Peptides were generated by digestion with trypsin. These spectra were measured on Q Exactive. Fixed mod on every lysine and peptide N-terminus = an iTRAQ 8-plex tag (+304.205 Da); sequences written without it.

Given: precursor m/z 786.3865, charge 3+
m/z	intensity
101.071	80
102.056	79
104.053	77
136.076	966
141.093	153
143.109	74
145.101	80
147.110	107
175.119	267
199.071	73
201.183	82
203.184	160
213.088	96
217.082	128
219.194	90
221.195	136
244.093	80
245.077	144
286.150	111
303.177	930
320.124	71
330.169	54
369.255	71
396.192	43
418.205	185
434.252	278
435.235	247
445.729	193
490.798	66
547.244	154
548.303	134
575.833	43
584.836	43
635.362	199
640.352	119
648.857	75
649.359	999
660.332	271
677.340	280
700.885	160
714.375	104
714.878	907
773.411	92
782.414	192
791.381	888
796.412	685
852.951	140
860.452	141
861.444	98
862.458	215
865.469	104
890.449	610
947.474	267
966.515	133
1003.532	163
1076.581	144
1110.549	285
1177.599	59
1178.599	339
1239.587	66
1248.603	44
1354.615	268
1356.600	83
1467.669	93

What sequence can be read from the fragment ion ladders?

The precursor has m/z 786.3865 and charge 3+, which gives a neutral mass of 2356.138 Da.

y series, read from the C-terminus, starting from water plus a proton (19.018):
y1 175.119: +156.101 = R
y2 303.177: +128.058 = Q
y3 418.205: +115.028 = D
y4 547.244: +129.039 = E
y5 660.332: +113.088 = L/I
y6 773.411: +113.079 = L/I
y7 860.452: +87.041 = S
y8 947.474: +87.022 = S
y9 1110.549: +163.075 = Y
y10 1239.587: +129.038 = E
y11 1354.615: +115.028 = tentatively D
Spacing between the final y ion and MH+: 1002.53 = an unread stretch

Series: b; read from: N-terminus; start: a proton (1.007):
b1 434.252: +433.245 = E with the terminal +304.21
b2 548.303: +114.051 = N
b3 677.340: +129.037 = E
b4 791.381: +114.041 = N
b5 890.449: +99.068 = V
b6 1003.532: +113.083 = L/I

Sequence with mass gaps: ENENVL[115.028]EYSSLLEDQR. I and L are not distinguished.

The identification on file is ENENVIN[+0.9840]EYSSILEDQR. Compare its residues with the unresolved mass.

Gap 115.028 -> N[+0.9840] (115.027)
Total: 2356.134 Da calculated, 2356.138 Da from the precursor.

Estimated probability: 85%
Next best: ENENVINEYSSILEDQR picked at isotope +1 (15%)
Annotated peaks, assuming the first:
imm(Q)	101.071
imm(E)	102.056
imm(Y)	136.076
y1+	175.119
internal-N[+0.9840]E-CO	217.082
internal-NE	244.093
internal-N[+0.9840]E	245.077
y2-NH3+	286.150
y2+	303.177
y3+	418.205
b1+	434.252
y4+	547.244
b2+	548.303
a3+	649.359
y5+	660.332
b3+	677.340
y6+	773.411
b4+	791.381
y7+	860.452
a5+	862.458
b5+	890.449
y8+	947.474
b6+	1003.532
y9+	1110.549
y10+	1239.587
y11+	1354.615
y12+	1467.669